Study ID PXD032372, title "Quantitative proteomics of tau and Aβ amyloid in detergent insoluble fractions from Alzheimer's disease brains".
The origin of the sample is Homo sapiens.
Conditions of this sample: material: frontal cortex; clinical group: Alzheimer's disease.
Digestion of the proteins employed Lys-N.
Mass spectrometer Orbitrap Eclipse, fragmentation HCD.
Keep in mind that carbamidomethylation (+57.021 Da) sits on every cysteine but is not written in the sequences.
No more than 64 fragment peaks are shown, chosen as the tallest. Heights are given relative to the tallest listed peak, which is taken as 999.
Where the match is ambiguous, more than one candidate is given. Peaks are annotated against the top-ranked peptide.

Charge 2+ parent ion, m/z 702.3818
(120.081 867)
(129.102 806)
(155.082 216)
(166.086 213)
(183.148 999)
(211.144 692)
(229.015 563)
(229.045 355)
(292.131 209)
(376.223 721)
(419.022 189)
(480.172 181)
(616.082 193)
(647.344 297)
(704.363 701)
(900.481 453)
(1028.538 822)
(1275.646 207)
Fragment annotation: Imm-F (120.08) | int(GP) (155.08) | y1 (166.09) | int(PL-28) (183.15) | int(PL) (211.14) | y3 (376.22) | b5 (647.34) | b6 (704.36) | b8 (900.48) | b9 (1028.54) | y11 (1275.65)
Peptide call: KEEIFGPVQPLF (prob. 0.99)
Modifications: none
Calculated mass: 1402.7497 Da
Precursor mass error: -0.4 ppm
Matched intensity: 71%
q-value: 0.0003
Order not fixed by the main ion series: E2-F5, P7-V8, P10-L11